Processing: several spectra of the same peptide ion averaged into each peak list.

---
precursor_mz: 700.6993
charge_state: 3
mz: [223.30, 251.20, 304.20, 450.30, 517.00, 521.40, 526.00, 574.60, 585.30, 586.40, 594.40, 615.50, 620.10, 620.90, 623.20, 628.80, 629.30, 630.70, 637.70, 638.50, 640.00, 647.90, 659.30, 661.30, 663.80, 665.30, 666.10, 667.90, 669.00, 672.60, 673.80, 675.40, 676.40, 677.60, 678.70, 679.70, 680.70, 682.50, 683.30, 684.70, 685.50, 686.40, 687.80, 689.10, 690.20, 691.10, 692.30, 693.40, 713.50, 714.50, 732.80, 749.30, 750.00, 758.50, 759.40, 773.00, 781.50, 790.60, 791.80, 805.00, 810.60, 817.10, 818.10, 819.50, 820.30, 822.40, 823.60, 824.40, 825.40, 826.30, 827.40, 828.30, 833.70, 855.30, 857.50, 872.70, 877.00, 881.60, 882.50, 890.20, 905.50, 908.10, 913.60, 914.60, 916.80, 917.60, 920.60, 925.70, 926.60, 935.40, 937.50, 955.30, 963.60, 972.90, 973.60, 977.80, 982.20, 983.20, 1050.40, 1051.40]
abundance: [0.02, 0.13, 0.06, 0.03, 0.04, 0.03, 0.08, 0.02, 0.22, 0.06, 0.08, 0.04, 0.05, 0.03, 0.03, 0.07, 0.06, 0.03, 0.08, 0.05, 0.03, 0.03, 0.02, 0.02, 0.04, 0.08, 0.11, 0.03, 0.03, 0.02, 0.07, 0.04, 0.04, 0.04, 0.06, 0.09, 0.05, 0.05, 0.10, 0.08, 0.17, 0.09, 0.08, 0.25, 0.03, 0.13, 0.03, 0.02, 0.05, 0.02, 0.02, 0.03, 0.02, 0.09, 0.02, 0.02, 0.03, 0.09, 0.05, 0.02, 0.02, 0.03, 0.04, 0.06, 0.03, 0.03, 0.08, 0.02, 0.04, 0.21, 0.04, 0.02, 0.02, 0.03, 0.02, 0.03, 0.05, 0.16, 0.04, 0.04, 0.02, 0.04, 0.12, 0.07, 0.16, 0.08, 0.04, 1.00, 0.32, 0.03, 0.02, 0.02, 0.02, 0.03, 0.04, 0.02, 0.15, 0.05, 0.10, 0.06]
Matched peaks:
- b2, 251.20
- b4, 450.30
- y5, 585.30
- y5 13C, 586.40
- b12 2+, 637.70
- a7, 665.30
- b13-H2O 2+, 685.50
- y6, 713.50
- y6 13C, 714.50
- b14 2+, 758.50
- y14 2+, 790.60
- b8, 822.40
- y7 or y15 2+, 826.30
- y8, 913.60
- y8 13C, 914.60
- y17 2+, 925.70
- b9, 935.40
- y18 2+, 982.20
- b10 or y9, 1050.40
Likeliest peptide: HLAQAGDELDHSIQPTLVR (near certain, 99%)
Modified residues: none | Calculated monoisotopic mass: 2099.0760 Da | Matched intensity: 40% | Backbone bonds with an ion: 10 of 18 | Source protein: BH3-interacting domain death agonist (Bid, Q9JLT6) | Species: Rattus norvegicus | Order not fixed by the main ion series: A3-Q4, G6-E8, D10-H11, P15-R19

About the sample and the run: Sample source (organism): Rattus norvegicus. Fragmentation = CID. Fragment masses are of low resolution, good to about 0.5 m/z.